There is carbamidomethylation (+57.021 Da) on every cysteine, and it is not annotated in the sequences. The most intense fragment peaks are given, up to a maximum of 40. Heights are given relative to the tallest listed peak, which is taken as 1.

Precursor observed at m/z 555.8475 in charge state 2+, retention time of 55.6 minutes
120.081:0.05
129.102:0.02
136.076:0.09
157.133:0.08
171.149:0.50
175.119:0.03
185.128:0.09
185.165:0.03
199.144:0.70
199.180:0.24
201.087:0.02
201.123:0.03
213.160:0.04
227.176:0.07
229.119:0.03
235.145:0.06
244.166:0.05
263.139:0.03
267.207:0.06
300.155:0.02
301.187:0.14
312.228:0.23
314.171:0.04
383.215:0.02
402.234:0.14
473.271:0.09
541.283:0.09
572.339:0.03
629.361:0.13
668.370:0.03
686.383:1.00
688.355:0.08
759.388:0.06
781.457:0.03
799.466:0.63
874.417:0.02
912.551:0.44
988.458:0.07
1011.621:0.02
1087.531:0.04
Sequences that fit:
#1 VVIIGGVATGPK: 0.99
Modified residues: none
Formula: C51H91N13O14
Precursor error: -0.4 ppm
Backbone bonds with an ion: 10 of 11
Measured neutral mass: 1109.680 Da
Stretches of unproven order: P11-K12
Annotated peaks: 686.383 [y_8], 199.144 [b_2], 799.466 [y_9], 171.149 [a_2], 912.551 [y_10], 199.180 [internal-II-CO], 312.228 [b_3], 301.187 [y_3], 402.234 [y_4], 629.361 [y_7], 473.271 [y_5], 227.176 [internal-II], 244.166 [y_2], 213.160 [internal-VI], 668.370 [y_8-H2O], 185.165 [internal-VI-CO], 781.457 [y_9-H2O], 572.339 [y_6], 1011.621 [y_11], 129.102 [y_1-H2O]
Likely also present: LAEVYVNDAFGTAHR/3 at m/z 554.95, with 175.119 [y_1], 185.128 [b_2], 314.171 [b_3], 383.215 [y_3], 541.283 [y_5], 688.355 [y_6], 759.388 [y_7], 874.417 [y_8], 988.458 [y_9], 1087.531 [y_10]

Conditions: Digestion was done with trypsin. Acquired on Orbitrap Exploris 480 with HCD.